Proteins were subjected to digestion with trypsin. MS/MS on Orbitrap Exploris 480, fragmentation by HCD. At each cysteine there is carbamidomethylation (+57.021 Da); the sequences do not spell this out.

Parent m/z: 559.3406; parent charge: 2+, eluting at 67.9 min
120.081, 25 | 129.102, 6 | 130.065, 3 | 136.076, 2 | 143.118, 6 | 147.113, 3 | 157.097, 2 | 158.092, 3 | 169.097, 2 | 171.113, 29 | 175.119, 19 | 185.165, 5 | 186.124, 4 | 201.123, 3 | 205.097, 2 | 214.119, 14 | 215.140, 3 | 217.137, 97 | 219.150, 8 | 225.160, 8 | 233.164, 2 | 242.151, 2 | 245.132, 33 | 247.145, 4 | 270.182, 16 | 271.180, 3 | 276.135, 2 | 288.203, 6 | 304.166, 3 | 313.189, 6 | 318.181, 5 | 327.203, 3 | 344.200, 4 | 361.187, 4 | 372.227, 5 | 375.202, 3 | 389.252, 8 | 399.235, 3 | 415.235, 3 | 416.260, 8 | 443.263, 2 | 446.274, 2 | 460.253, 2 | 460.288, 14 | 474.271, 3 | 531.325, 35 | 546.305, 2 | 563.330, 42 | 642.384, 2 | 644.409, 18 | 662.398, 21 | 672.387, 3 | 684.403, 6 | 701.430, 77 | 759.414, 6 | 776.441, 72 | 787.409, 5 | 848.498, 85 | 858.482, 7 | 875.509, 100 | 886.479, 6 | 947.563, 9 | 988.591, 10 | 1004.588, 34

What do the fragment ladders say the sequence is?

For precursor m/z 559.3406 and charge 2+: neutral mass 1116.667 Da.

y ions, from the C-terminus, starting at water plus a proton (19.018):
y1 175.119: +156.101 = R
y2 288.203: +113.084 = L/I
y3 389.252: +101.049 = T
y4 460.288: +71.036 = A
y5 531.325: +71.037 = A
y6 644.409: +113.084 = L/I
y7 701.430: +57.021 = G
y8 848.498: +147.068 = F
y9 947.563: +99.065 = V
y10 1004.588: +57.025 = G
MH+ - last y ion: 113.09 = L/I

b ions read from the N-terminal end; the starting point is a proton (1.007):
b2 171.113: +170.106 = a gap (could be A + V, or G + L/I, in either order)
b3 270.182: +99.069 = V
b5 474.271: +204.089 = a gap (could be F + G, in either order)

Peptide matched to the spectrum: IGVFGLAATIR, computed mass 1116.666 Da. The ladders do not distinguish L from I.

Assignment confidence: secure, 99%
Matched peaks: 120.081 immonium F, 129.102 int(GV-28), 143.118 a2, 157.097 int(GV), 158.092 y1-17, 171.113 b2, 175.119 y1, 205.097 int(FG), 215.140 int(TI), 219.150 int(VF-28), 242.151 int(GLA), 247.145 int(VF), 270.182 b3, 271.180 y2-17, 288.203 y2, 304.166 int(GVF), 313.189 int(GLAA), 318.181 int(FGL), 361.187 int(GVFG), 372.227 y3-17, 389.252 y3, 399.235 b4-18, 443.263 y4-17, 446.274 a5, 460.288 y4, 474.271 b5, 531.325 y5, 644.409 y6, 684.403 y7-17, 701.430 y7, 848.498 y8, 947.563 y9, 1004.588 y10